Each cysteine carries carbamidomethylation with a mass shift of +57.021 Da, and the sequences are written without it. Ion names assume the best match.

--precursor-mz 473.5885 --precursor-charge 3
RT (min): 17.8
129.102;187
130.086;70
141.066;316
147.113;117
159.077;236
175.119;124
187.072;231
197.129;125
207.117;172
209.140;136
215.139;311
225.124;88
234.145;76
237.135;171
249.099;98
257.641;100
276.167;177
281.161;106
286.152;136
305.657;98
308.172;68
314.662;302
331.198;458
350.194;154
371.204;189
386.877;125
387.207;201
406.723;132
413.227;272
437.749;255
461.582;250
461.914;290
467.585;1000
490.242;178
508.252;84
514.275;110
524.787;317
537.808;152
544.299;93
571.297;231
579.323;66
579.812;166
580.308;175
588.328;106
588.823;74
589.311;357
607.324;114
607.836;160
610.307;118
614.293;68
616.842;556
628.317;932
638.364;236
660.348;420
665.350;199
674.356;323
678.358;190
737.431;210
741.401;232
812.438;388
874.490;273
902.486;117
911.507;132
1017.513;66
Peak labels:
175.12 y1+ +R
276.17 y2+ +T
413.23 y3+ +H
207.12 y3++
514.28 y4+ +T
257.64 y4++
571.30 y5+ +G
286.15 y5++
628.32 y6+ +G
314.66 y6++
741.40 y7+ +L
371.20 y7++
812.44 y8+ +A
406.72 y8++
911.51 y9+ +V
524.79 y10++ +H
350.19 y10+++
508.25 b4+
607.32 b5+ +V
678.36 b6+ +A
610.31 y6-H2O+
305.66 y6-H2O++
579.81 y11-H2O++
580.31 y11-NH3++
225.12 b2-H2O+
490.24 b4-H2O+
589.31 b5-H2O+
660.35 b6-H2O+
215.14 a2+
579.32 a5+
467.59 precursor-H2O+++
141.07 internal GT-H2O
159.08 internal GT
209.14 internal HV-CO
237.14 internal HV
308.17 internal HVA
Best hit: ELQHVALGGTHTR
Est. probability: 99%
Modifications: none
Molecular formula: C60H99N21O19
Calculated mass: 1417.7426 Da
Bonds covered: 10 of 12
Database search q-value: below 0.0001
Residues whose order the peaks leave open: E1-Q3

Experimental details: Material from Cricetulus griseus was analysed. Recorded for this sample: strain: CHO-K1GS (non-antibody producing); material: cell pellet; medium: CD FortiCHO with 4 mM L-glutamine; treatment: cycloheximide before harvest; dose: 100 µg/ml for 5 min; time: 96 h (exponential phase). Cleavage enzyme: trypsin. Spectra were acquired by HCD fragmentation; the instrument was Orbitrap Eclipse.